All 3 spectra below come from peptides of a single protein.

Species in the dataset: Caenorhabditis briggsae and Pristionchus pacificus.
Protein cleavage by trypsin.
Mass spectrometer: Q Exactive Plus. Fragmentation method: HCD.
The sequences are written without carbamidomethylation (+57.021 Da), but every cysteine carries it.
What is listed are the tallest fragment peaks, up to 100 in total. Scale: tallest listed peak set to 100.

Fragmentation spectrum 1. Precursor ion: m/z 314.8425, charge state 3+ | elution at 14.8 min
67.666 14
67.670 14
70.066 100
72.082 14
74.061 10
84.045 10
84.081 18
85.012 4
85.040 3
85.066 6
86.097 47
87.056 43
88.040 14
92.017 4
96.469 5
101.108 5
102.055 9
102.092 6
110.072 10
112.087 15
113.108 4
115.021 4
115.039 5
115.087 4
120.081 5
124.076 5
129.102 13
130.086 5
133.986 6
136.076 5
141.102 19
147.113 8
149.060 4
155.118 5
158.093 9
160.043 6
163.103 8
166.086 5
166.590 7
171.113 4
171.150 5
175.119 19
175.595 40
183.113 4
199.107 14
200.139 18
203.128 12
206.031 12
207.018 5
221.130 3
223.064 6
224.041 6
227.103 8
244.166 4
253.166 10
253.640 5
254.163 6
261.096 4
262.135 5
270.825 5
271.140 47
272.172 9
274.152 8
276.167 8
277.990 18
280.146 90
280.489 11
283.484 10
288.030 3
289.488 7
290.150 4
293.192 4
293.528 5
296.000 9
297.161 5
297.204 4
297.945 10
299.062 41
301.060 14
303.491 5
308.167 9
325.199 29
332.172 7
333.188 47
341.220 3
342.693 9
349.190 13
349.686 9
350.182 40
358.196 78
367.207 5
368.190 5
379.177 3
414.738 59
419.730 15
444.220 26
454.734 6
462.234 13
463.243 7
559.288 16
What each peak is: 175.119 -> y1 +R, 276.167 -> y2 +T, 333.188 -> y3 +G, 462.234 -> y4 +E, 559.288 -> y5 +P, 280.146 -> y5(2+), 358.196 -> y6(2+) +R, 414.738 -> y7(2+) +L, 158.093 -> y1-17, 444.220 -> y4-18, 271.140 -> y5-18(2+), 349.190 -> y6-18(2+), 349.686 -> y6-17(2+), 367.207 -> b3-17, 87.056 -> a1, 200.139 -> a2, 199.107 -> internal-PE-28, 227.103 -> internal-PE, 254.163 -> internal-RP, 70.066 -> imm P, 74.061 -> imm T, 84.045 -> imm E-18, 86.097 -> imm L/I, 102.055 -> imm E, 112.087 -> imm R-17
Suggested sequence: NLRPEGTR [99%]

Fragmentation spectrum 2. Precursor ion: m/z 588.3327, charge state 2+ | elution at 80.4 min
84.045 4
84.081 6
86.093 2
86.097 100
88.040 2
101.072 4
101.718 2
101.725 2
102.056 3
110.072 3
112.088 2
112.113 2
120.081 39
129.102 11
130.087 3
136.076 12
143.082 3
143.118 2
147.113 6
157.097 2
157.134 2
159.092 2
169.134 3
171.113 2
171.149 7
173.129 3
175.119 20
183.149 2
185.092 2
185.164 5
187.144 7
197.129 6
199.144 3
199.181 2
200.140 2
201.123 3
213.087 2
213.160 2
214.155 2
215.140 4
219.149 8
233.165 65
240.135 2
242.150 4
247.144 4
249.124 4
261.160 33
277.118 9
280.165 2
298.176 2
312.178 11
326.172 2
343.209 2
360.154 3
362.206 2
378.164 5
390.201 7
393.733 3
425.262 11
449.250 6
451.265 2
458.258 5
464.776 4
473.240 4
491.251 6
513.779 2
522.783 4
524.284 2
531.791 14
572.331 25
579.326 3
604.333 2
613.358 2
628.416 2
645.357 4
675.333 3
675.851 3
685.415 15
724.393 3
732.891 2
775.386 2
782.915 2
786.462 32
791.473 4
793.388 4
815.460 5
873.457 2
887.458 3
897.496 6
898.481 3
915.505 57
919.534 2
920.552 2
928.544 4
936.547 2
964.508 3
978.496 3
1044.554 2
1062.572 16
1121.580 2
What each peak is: 175.119 -> y1 +R, 312.178 -> y2 +H, 425.262 -> y3 +I, 572.331 -> y4 +F, 685.415 -> y5 +L, 343.209 -> y5(2+), 786.462 -> y6 +T, 393.733 -> y6(2+), 915.505 -> y7 +E, 458.258 -> y7(2+), 1062.572 -> y8 +F, 531.791 -> y8(2+), 261.160 -> b2 +IF, 390.201 -> b3 +E, 491.251 -> b4 +T, 604.333 -> b5 +L, 897.496 -> y7-18, 898.481 -> y7-17, 449.250 -> y7-18(2+), 1044.554 -> y8-18, 522.783 -> y8-18(2+), 473.240 -> b4-18, 233.165 -> a2, 362.206 -> a3, 579.326 -> prec-18(2+), 187.144 -> internal-TL-28, 197.129 -> internal-TL-18, 215.140 -> internal-TL, 249.124 -> internal-FE-28, 277.118 -> internal-FE, 360.154 -> internal-FET-18, 378.164 -> internal-FET, 84.045 -> imm E-18, 86.097 -> imm L/I, 102.056 -> imm E, 110.072 -> imm H, 112.088 -> imm R-17, 120.081 -> imm F
Suggested sequence: IFETLFIHR [99%]

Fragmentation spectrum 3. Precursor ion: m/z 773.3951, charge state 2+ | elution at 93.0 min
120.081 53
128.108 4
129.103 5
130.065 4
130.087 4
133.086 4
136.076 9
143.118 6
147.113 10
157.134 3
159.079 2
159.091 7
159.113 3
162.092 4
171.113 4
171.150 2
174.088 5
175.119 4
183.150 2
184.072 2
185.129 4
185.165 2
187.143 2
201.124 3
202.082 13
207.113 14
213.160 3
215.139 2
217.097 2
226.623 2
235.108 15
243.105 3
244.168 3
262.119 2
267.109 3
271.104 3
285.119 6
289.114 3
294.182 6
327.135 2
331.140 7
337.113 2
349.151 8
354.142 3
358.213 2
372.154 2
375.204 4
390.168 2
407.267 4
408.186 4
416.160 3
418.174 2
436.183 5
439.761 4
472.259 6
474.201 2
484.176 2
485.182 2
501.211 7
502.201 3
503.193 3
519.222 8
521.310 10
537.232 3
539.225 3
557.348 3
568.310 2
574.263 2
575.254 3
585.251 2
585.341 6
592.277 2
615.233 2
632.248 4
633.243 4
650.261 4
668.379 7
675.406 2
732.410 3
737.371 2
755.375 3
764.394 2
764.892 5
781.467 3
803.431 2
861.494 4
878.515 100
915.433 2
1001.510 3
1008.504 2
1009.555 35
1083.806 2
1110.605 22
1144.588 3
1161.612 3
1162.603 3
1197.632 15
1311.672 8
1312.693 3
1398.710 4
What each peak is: 147.113 -> y1 +K, 294.182 -> y2 +F, 407.267 -> y3 +L, 521.310 -> y4 +N, 668.379 -> y5 +F, 781.467 -> y6 +L, 878.515 -> y7 +P, 439.761 -> y7(2+), 1009.555 -> y8 +M, 1110.605 -> y9 +T, 1197.632 -> y10 +S, 1311.672 -> y11 +N, 1398.710 -> y12 +S, 235.108 -> b2 +FS, 349.151 -> b3 +N, 436.183 -> b4 +S, 537.232 -> b5 +T, 129.103 -> y1-18, 130.087 -> y1-17, 861.494 -> y7-17, 217.097 -> b2-18, 331.140 -> b3-18, 418.174 -> b4-18, 519.222 -> b5-18, 650.261 -> b6-18, 207.113 -> a2, 408.186 -> a4, 764.394 -> prec-18(2+), 174.088 -> internal-SN-28, 184.072 -> internal-SN-18, 202.082 -> internal-SN, 262.119 -> internal-FN, 271.104 -> internal-SNS-18, 289.114 -> internal-SNS, 358.213 -> internal-PLF, 375.204 -> internal-LFN, 472.259 -> internal-PLFN, 585.341 -> internal-PLFNL, 732.410 -> internal-PLFNLF, 120.081 -> imm F
Suggested sequence: FSNSTMPLFNLFK [99%]

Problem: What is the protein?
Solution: very-long-chain enoyl-CoA reductase (WBGene00112953, A0A454XKY5, Pristionchus pacificus).

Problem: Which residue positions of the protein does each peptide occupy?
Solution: IFETLFIHR (140-148), FSNSTMPLFNLFK (149-161), NLRPEGTR (215-222).

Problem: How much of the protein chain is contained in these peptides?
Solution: Together they cover 30 out of 306 residues (10%).